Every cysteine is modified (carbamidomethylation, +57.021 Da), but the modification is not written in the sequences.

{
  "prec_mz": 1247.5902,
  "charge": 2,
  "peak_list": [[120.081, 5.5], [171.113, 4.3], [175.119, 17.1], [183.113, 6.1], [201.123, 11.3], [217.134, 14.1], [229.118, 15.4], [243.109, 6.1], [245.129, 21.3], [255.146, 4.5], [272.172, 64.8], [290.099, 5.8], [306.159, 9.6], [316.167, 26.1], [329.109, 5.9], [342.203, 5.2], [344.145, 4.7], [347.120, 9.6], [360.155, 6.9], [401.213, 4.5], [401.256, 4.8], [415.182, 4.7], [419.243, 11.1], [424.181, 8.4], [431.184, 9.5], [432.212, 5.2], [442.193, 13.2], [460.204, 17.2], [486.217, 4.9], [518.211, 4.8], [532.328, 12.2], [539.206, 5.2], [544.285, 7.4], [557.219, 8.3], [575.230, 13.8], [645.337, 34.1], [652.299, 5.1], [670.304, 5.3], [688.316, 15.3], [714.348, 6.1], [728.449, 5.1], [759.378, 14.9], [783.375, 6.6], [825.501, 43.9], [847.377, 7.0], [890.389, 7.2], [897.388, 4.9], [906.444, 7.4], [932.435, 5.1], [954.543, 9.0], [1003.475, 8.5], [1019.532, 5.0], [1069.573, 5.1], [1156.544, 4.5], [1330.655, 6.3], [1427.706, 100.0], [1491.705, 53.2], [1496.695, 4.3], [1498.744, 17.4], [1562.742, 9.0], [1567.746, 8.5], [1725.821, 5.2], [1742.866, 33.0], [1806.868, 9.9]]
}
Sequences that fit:
1. IGSSDLDPFAPGGGGM(+15.99)LFNPFEPR (0.75)
2. IGSSDLDPFAP(+15.99)GGGGMLFNPFEPR (0.20)
Too few site-determining ions to place the modification firmly.
Neutral mass: 2493.166 Da
Peak annotations (top candidate): {"120.081": "immonium F", "171.113": "b2+", "175.119": "y1+", "255.146": "y2-NH3+", "272.172": "y2+", "290.099": "int. SSD", "316.167": "int. PFA", "344.145": "int. DLD", "347.120": "int. GSSD", "360.155": "int. DPF", "401.213": "y3+", "432.212": "a5+", "442.193": "b5-H2O+", "460.204": "b5+", "645.337": "y5+", "670.304": "b7-H2O+", "688.316": "b7+", "759.378": "y6+", "906.444": "y7+", "932.435": "b9+", "1003.475": "b10+", "1019.532": "y8+", "1330.655": "y13-CH4SO+", "1427.706": "y14-CH4SO+", "1491.705": "y14+", "1498.744": "y15-CH4SO+", "1562.742": "y15+", "1742.866": "y17-CH4SO+", "1806.868": "y17+"}

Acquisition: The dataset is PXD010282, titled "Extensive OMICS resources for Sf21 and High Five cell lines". The study covers Spodoptera frugiperda and Trichoplusia ni. Sample conditions: strain: Sf21; material: cells; extract: tryptic peptides, high pH reversed-phase prefractionated; method: MaxQuant Andromeda peak list, HCD FTMS. Proteins were digested with trypsin. Peaks come from MaxQuant's processed lists, in which most multiply charged fragments are given as 1+.